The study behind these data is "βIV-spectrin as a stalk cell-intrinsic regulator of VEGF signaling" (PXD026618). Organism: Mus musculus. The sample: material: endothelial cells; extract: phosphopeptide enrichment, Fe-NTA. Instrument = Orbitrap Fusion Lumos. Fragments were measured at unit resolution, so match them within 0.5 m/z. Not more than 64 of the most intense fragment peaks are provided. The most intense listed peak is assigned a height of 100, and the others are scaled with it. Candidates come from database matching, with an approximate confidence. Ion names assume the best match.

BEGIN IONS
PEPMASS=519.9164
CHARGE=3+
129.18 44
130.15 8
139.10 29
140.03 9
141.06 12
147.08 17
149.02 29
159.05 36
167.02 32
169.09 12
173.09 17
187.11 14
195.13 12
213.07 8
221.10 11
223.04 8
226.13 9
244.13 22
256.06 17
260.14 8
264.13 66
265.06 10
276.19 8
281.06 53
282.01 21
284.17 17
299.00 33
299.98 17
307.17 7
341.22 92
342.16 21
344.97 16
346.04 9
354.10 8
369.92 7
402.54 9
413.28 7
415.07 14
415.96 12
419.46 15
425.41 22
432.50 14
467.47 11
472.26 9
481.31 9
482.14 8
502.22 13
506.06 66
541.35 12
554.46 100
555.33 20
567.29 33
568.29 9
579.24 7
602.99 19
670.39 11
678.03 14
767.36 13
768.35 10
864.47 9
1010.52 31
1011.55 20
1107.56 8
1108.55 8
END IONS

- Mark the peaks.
  y1 +K	147.08
y2 +P	244.13
y3 +P	341.22
y5 +PE	567.29
y5^2	284.17
y9	1010.52
y9^2	506.06
y10 +P	1107.56
y10^2	554.46
y10^3	369.92
y11^2 +P	602.99
y11^3	402.54
b2 +DA	187.11
b3 +S(ph)	354.10
y1-H2O	129.18
b3-H3PO4	256.06
a2	159.05
y2-H2O or b4^2	226.13
y5 isotope	568.29
y9 isotope	1011.55

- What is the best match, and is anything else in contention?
  DAS(ph)PPPAFKPEPPK
Est. probability: 0.99

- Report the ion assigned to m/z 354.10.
  m/z 354.10 represents b3, namely the first 3 residues (DAS), charge 1+.

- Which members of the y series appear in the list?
  y1, y2, y3, y5, y9, y10 and y11.